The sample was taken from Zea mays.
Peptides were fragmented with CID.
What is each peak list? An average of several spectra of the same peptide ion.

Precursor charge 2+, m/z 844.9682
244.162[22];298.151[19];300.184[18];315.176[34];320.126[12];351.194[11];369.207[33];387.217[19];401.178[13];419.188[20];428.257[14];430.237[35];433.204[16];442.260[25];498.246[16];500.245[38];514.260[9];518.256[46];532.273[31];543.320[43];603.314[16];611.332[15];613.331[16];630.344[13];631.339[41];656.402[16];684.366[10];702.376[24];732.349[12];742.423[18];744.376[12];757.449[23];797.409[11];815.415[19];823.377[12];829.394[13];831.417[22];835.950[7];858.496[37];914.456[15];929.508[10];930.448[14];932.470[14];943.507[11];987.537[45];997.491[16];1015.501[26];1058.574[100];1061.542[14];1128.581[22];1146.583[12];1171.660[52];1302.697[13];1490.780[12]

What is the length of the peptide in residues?
A total of 15 residues.

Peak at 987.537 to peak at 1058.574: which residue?
Gap of 71.037 observed, consistent with residue mass 71.037 for alanine (A).

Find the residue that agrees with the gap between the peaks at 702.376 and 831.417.
They sit 129.041 apart, and that matches glutamate (E) (residue mass 129.043).

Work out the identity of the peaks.
y2 (244.162) | y3 (430.237) | y4 (543.320) | y5 (656.402) | y6 (757.449) | y7 (858.496) | y8 (987.537) | y9 (1058.574) | y10 (1171.660) | y11 (1302.697) | y13 (1490.780) | b3 (300.184) | b4 (387.217) | b5 (518.256) | b6 (631.339) | b7 (702.376) | b8 (831.417) | b9 (932.470) | b11 (1146.583) | b4-H2O (369.207) | b5-H2O (500.245) | b6-H2O (613.331) | b7-H2O (684.366) | b9-H2O (914.456) | b10-H2O (1015.501) | b11-H2O (1128.581) | prec-H2O 2+ (835.950) | int WK (315.176) | int TSM (320.126) | int VTSM (419.188) | int IWK (428.257) | int TSMI (433.204)

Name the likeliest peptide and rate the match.
VVTSMIAETTIIWKP - 99%

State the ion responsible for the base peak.
The ion y9 gives the peak at m/z 1058.574; it corresponds to the last 9 residues (AETTIIWKP), charge 1+.

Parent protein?
Glutamine synthetase root isozyme 3 (GLN4, P38561), residues 342 to 356.

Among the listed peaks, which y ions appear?
y2, y3, y4, y5, y6, y7, y8, y9, y10, y11 and y13.